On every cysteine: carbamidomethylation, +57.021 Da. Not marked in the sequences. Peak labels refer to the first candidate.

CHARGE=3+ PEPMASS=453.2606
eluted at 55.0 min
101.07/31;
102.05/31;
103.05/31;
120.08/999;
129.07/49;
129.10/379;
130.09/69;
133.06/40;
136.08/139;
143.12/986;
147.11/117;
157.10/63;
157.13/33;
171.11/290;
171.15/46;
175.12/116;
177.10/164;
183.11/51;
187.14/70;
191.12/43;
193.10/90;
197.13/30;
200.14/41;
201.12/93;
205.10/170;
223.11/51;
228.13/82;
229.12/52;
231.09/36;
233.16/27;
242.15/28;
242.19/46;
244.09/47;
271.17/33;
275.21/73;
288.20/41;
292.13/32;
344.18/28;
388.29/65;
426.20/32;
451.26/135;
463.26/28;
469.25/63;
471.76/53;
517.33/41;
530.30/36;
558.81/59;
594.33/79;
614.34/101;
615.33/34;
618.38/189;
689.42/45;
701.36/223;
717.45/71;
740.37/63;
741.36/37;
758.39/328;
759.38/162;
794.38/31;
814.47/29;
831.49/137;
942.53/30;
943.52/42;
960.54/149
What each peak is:
| m/z | ion |
|---|---|
| 147.11 | y1 |
| 275.21 | y2 |
| 388.29 | y3 |
| 517.33 | y4 |
| 618.38 | y5 |
| 717.45 | y6 |
| 831.49 | y7 |
| 960.54 | y8 |
| 530.30 | y9²⁺ |
| 558.81 | y10²⁺ |
| 594.33 | y11²⁺ |
| 171.11 | b2 |
| 242.15 | b3 |
| 129.10 | y1-H2O |
| 130.09 | y1-NH3 |
| 814.47 | y7-NH3 |
| 942.53 | y8-H2O |
| 943.52 | y8-NH3 |
| 471.76 | y8-H2O²⁺ |
| 143.12 | a2 |
| 228.13 | int AGV |
| 344.18 | int TEL |
| 102.05 | immonium E |
Proposed sequence: GLAGVENVTELKK (0.99)
Modifications: none; Formula: C59H104N16O20; Calculated mass: 1356.7613 Da; Precursor mass error: -1.0 ppm; Intensity explained: 44%; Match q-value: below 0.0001; From protein: Glycogen phosphorylase, muscle form (PYGM, P00489); Location: 18-30; Neutral mass: 1356.760 Da

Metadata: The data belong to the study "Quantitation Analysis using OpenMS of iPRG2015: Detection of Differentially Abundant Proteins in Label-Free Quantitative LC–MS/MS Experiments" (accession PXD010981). Source organism: Saccharomyces cerevisiae. Sample conditions: strain: S288c (ATCC 204508); material: tryptic digest of whole cells with spiked-in protein digests; spike-in mixture: sample 1. Enzyme used for proteolysis: trypsin. MS instrument: Q Exactive | fragmentation: HCD.